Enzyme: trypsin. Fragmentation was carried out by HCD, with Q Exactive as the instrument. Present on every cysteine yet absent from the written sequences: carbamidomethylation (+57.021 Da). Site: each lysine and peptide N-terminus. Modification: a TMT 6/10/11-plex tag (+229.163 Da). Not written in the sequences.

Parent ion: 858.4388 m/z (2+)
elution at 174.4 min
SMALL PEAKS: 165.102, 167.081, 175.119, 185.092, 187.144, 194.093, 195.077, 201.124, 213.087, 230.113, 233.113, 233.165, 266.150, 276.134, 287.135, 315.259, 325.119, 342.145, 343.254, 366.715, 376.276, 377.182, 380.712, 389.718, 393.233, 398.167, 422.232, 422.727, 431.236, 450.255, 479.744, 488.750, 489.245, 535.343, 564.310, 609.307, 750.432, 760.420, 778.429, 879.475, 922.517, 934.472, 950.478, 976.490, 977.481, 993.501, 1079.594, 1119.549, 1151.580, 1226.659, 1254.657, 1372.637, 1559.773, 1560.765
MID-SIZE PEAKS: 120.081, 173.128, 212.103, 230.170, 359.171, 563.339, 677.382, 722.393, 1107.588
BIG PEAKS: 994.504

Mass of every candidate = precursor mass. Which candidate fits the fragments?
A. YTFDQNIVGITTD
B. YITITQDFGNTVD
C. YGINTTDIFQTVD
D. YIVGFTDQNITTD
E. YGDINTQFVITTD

Candidate C: YGINTTDIFQTVD. The number of matched b and y ions is 1 for A, 2 for B, 10 for C, 1 for D and 3 for E.

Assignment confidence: secure
Identified fragments:
120.08: Imm-F
173.13: internal TV-CO
201.12: internal TV
212.10: internal QT-H2O
230.11: internal QT
230.17: intact tag
233.11: y(2)
276.13: internal FQ
359.17: internal FQT-H2O
377.18: internal FQT
393.23: b(1)
450.26: b(2)
535.34: a(3)
563.34: b(3)
677.38: b(4)
750.43: a(5)
760.42: b(5)-H2O
778.43: b(5)
879.48: b(6)
976.49: b(7)-H2O
977.48: b(7)-NH3
994.50: b(7)
1079.59: a(8)
1107.59: b(8)
1226.66: a(9)
1254.66: b(9)